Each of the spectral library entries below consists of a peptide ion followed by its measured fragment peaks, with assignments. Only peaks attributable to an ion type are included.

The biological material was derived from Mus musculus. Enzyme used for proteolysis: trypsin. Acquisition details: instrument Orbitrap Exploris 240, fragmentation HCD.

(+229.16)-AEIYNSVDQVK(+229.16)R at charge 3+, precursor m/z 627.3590
112.0867, 27 (Imm-R-NH3); 136.0755, 53 (Imm-Y); 175.1187, 38 (y1); 230.1698, 75 (tag ion)
273.2119, 16 (a1); 301.2069, 14 (b1); 371.7408, 9 (y4-NH3++); 380.2552, 100 (y4++)
402.2540, 9 (a2); 430.2493, 46 (b2); 515.3511, 16 (y2-NH3); 543.3333, 51 (b3)
579.3256, 8 (y8-NH3++); 621.3530, 8 (precursor-H2O+++); 621.6849, 15 (precursor-NH3+++); 669.3708, 14 (y9++)
706.3964, 40 (b4); 725.9127, 11 (y10++); 742.4747, 9 (y4-NH3); 759.5065, 13 (y4)
790.4347, 13 (y11++); 820.4399, 29 (b5); 857.5036, 17 (y5-NH3); 874.5296, 9 (y5)
907.4734, 22 (b6); 1060.6290, 10 (y7); 1121.5671, 45 (b8); 1174.6763, 15 (y8)
1337.7354, 15 (y9)
Conf.: near certain, 99%

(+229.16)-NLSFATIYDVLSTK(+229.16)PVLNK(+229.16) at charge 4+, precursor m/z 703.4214
120.0806, 32 (Imm-F); 136.0755, 37 (Imm-Y); 169.1333, 12 (int PV-CO); 187.1440, 5 (int TI-CO)
197.1280, 8 (int PV); 215.1390, 6 (int TI); 230.1697, 70 (tag ion); 279.0970, 10 (int YD)
376.2755, 27 (y1); 378.1653, 7 (int YDV); 392.1803, 11 (int IYD); 400.2643, 6 (y5++)
441.3019, 18 (int TK(+229.16)-H2O); 457.2962, 9 (b2); 459.3125, 5 (int TK(+229.16)); 490.3185, 19 (y2)
526.3176, 8 (b3-H2O); 528.3342, 13 (int STK(+229.16)-H2O); 544.3282, 25 (b3); 546.3441, 11 (int STK(+229.16))
578.8941, 20 (y6++); 603.4022, 23 (y3); 629.4169, 19 (y7++); 659.4283, 7 (int LSTK(+229.16))
672.9335, 61 (y8++); 691.3968, 35 (b4); 729.4755, 47 (y9++); 762.4336, 46 (b5)
779.0097, 16 (y10++); 799.5231, 100 (y5); 835.4882, 6 (a6); 836.5259, 18 (y11++)
845.4716, 63 (b6-H2O); 863.4822, 76 (b6); 918.0526, 17 (y12++); 918.5573, 21 (y12++ 13C)
958.5545, 11 (b7-H2O); 976.5665, 18 (b7); 1254.6556, 21 (b9)
Conf.: near certain, 99%

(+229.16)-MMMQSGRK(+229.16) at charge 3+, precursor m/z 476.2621
230.1697, 100 (tag ion); 258.1785, 4 (y2-NH3++); 333.2161, 6 (a1); 361.2104, 23 (b1)
376.2755, 56 (y1); 464.2559, 5 (a2); 468.2682, 4 (y6++); 492.2508, 43 (b2)
515.3511, 6 (y2-NH3); 533.7883, 19 (y7++); 572.3710, 17 (y3-NH3); 595.2979, 5 (a3)
623.2896, 26 (b3); 659.4026, 25 (y4-NH3); 751.3487, 11 (b4); 787.4633, 7 (y5-NH3)
804.4886, 4 (y5); 918.5015, 6 (y6-NH3)
Conf.: near certain, 99%

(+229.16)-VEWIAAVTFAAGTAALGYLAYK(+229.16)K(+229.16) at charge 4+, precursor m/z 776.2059
120.0805, 89 (Imm-F); 136.0756, 13 (Imm-Y); 143.1176, 8 (int AV-CO); 171.1123, 6 (int AV)
219.1125, 7 (int FA); 221.1279, 10 (int TF-CO); 230.1698, 32 (tag ion); 249.1232, 16 (int TF)
301.1500, 8 (int AAGT); 376.2747, 26 (y1); 448.8009, 7 (y3++); 449.3033, 8 (y3++ 13C)
458.2813, 8 (b2); 484.3193, 11 (y4++); 540.8620, 14 (y5++); 622.3931, 14 (y6++)
644.3584, 40 (b3); 650.9049, 62 (y7++); 707.4454, 25 (y8++); 733.5319, 9 (y2)
742.9638, 42 (y9++); 757.4426, 57 (b4); 778.4832, 14 (y10++); 828.4799, 86 (b5)
829.0076, 9 (y11++); 848.5156, 13 (y12-H2O++); 857.5176, 45 (y12++); 884.0312, 8 (y13-H2O++)
893.0350, 20 (y13++); 896.5966, 17 (y3); 899.5175, 100 (b6); 928.5534, 17 (y14++)
967.6324, 34 (y4); 998.5844, 33 (b7); 1080.7195, 18 (y5); 1081.6241, 40 (b8-H2O)
1099.6342, 21 (b8); 1243.7847, 8 (y6); 1300.8024, 31 (y7); 1413.8859, 13 (y8)
Conf.: near certain, 99%